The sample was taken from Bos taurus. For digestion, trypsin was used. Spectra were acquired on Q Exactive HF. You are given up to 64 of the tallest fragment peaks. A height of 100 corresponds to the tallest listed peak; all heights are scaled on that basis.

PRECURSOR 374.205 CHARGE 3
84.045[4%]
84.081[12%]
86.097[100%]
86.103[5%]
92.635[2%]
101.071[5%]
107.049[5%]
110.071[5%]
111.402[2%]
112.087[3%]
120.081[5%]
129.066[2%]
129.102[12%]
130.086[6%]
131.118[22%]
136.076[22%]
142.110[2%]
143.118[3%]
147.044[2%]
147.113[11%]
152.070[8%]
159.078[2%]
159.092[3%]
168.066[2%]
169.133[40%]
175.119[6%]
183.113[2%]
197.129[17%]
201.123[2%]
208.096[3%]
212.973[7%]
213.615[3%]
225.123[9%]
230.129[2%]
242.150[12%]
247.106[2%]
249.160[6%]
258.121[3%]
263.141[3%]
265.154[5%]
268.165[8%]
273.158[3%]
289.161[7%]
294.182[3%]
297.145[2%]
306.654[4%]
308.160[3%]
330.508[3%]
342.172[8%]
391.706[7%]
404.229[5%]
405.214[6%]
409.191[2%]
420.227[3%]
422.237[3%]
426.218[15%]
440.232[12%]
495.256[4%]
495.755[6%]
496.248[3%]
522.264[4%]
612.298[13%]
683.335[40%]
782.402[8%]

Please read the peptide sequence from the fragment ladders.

With m/z 374.205 and charge 3+, the precursor has a neutral mass of 1119.593 Da.

From a start of water plus a proton (19.018), the y ions read from the C-terminal end:
y1 175.119: +156.101 = R
y2 289.161: +114.042 = N
y3 426.218: +137.057 = H
y4 612.298: +186.080 = W
y5 683.335: +71.037 = A
y6 782.402: +99.067 = V
The whole peptide (MH+) lies 338.20 above the last y ion, matching a stretch of undetermined residues

What the steps support is <338.20>VAWHNR; they leave the rest open.

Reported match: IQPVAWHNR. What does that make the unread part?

The gap of 338.20 is IQP, calculated 338.195.
The peptide's calculated mass is 1119.594 Da.

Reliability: 99%
Fragment matches:
175.12 → y1
289.16 → y2
426.22 → y3
213.62 → y3++
612.30 → y4
306.65 → y4++
683.34 → y5
342.17 → y5++
782.40 → y6
391.71 → y6++
440.23 → y7++
242.15 → b2
409.19 → y3-NH3
495.76 → y8-NH3++
225.12 → b2-NH3
169.13 → internal PV-CO
197.13 → internal PV
230.13 → internal AW-CO
258.12 → internal AW
268.17 → internal PVA
84.05 → imm. Q-NH3
86.10 → imm. L/I
101.07 → imm. Q
110.07 → imm. H
112.09 → imm. R-NH3
159.09 → imm. W